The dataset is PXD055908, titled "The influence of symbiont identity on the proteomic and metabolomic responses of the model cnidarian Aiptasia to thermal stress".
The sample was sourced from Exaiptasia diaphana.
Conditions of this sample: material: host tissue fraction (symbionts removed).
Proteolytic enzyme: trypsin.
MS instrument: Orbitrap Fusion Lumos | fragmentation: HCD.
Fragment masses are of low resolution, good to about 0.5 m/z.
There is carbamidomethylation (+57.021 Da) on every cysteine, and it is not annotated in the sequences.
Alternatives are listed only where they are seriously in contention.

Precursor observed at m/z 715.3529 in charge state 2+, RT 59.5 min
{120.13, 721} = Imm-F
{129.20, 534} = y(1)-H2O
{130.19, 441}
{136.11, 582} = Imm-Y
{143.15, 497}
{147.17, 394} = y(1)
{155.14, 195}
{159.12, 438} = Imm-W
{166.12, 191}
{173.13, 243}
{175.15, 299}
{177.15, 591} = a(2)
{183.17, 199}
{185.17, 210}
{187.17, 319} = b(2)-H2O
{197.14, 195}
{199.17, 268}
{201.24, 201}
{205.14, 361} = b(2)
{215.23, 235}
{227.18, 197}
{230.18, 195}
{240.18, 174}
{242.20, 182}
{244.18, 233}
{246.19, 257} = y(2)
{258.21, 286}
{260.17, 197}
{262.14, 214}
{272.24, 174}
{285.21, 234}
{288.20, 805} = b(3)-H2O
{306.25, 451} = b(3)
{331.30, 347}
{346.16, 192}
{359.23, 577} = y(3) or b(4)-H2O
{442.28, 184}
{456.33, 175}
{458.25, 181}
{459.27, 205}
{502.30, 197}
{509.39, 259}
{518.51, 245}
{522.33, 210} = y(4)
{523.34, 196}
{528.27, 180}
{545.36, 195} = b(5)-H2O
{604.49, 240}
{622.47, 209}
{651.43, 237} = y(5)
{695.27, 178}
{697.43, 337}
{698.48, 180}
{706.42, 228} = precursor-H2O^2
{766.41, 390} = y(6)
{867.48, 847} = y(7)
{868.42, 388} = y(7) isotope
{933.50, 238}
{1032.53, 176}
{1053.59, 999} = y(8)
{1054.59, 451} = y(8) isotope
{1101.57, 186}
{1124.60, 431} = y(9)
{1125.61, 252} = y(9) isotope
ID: GFTAWTDEYLVK
Posterior probability: 0.99
PTMs: none; Molecular formula: C68H96N14O20; Calculated mass: 1428.6925 Da; Precursor mass error: -0.9 ppm; Share of listed intensity explained: 53%; Backbone bonds with an ion: 9 of 11; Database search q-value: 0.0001; Protein's organism: Exaiptasia diaphana; Precursor neutral mass: 1428.691 Da; Order taken from the database: G1-F2, Y9-L10